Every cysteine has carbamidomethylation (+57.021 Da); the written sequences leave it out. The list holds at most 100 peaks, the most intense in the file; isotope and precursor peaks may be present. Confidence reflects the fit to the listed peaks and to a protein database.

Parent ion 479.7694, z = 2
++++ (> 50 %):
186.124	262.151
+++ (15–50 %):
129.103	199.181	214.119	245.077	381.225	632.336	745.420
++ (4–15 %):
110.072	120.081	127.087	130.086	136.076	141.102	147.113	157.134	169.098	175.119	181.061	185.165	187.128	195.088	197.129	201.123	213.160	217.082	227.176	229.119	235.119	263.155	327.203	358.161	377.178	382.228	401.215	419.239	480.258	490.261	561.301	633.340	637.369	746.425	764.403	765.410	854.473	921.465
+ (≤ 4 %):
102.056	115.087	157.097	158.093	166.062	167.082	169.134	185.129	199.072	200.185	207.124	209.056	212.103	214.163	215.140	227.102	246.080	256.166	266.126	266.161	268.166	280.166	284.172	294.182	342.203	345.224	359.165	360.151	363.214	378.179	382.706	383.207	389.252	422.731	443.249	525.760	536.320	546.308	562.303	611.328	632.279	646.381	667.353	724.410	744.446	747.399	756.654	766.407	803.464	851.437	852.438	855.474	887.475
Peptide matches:
1) NVIAALN[+0.9840]SR (confident, 99%)
Theoretical neutral mass: 957.5243 Da
Error: -0.1 ppm
Share of listed intensity explained: 55%
Bond coverage: 7 of 8
From protein: ER membrane protein complex subunit 1 (EMC1, Q8N766)
Species: Homo sapiens
Measured neutral mass: 957.524 Da
Peaks accounted for:
IA-CO internal: 157.13
y1-NH3+: 158.09
y1+: 175.12
IA internal: 185.13
VI-CO internal: 185.17
a2+: 186.12
a2+ isotope: 187.13
LN[+0.9840]-CO internal: 201.12
VI internal: 213.16
b2+: 214.12
VI internal isotope: 214.16
LN[+0.9840] internal: 229.12
IAA internal: 256.17
y2+: 262.15
y2+ isotope: 263.16
b3+: 327.20
y3-H2O+: 359.17
y3-NH3+: 360.15
y3+: 377.18
y3+ isotope: 378.18
y4+: 490.26
y5+: 561.30
y5+ isotope: 562.30
y6+: 632.34
y6+ isotope: 633.34
y7+: 745.42
y7+ isotope: 746.43

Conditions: The sample: material: SDS-PAGE gel band of immunoprecipitate; treatment: immunoprecipitation with monoclonal antibody; extract: antibody pull-down, in-gel digest. The proteins underwent trypsin digestion. For these spectra the fragmentation method was HCD.